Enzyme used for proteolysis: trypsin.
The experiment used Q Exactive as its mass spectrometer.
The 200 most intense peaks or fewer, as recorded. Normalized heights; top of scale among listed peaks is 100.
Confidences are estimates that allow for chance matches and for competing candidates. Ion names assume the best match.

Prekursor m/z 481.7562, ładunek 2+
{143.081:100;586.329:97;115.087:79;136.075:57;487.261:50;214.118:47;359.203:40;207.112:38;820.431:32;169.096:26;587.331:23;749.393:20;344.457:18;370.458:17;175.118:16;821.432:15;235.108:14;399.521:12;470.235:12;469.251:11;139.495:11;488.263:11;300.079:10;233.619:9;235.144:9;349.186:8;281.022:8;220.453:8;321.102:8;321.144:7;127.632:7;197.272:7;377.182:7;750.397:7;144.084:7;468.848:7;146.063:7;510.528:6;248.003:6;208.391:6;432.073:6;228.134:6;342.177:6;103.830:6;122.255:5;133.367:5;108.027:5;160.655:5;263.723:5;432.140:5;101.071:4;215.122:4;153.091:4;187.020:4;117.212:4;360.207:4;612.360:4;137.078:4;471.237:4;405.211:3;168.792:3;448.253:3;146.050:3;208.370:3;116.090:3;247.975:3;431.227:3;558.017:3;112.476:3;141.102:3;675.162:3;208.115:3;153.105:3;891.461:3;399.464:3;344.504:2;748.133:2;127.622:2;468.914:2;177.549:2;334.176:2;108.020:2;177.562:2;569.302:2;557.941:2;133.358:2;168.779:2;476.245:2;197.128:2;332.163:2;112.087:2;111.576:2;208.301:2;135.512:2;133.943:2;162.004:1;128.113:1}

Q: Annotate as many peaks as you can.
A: 175.12 (y(1) +R), 359.20 (y(3) +PS), 487.26 (y(4) +Q), 586.33 (y(5) +V), 749.39 (y(6) +Y), 820.43 (y(7) +A), 891.46 (y(8) +A), 143.08 (b(2) +AA), 214.12 (b(3) +A), 377.18 (b(4) +Y), 476.25 (b(5) +V), 342.18 (y(3)-NH3), 469.25 (y(4)-H2O), 470.24 (y(4)-NH3), 569.30 (y(5)-NH3), 115.09 (a(2)), 349.19 (a(4)), 448.25 (a(5)), 207.11 (internal AY-CO), 228.13 (internal VQ), 235.11 (internal AY), 334.18 (internal AYV), 405.21 (internal AAYV), 101.07 (immonium Q), 112.09 (immonium R-NH3), 136.08 (immonium Y), 116.09 (a(2) M+1), 137.08 (immonium Y M+1), 144.08 (b(2) M+1), 208.12 (internal AY-CO M+1), 215.12 (b(3) M+1), 360.21 (y(3) M+1), 471.24 (y(4)-NH3 M+1), 488.26 (y(4) M+1), 587.33 (y(5) M+1), 750.40 (y(6) M+1), 821.43 (y(7) M+1)

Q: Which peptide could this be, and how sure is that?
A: AAAYVQPSR, 0.99

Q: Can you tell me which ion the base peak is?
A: Assignment for m/z 143.081: b(2), i.e. the first 2 residues (AA), charge 1+.

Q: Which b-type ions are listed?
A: b2, b3, b4 and b5.

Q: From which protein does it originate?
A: Glycine--tRNA ligase alpha subunit (glyQ, P67026, Escherichia coli), residues 55 to 63.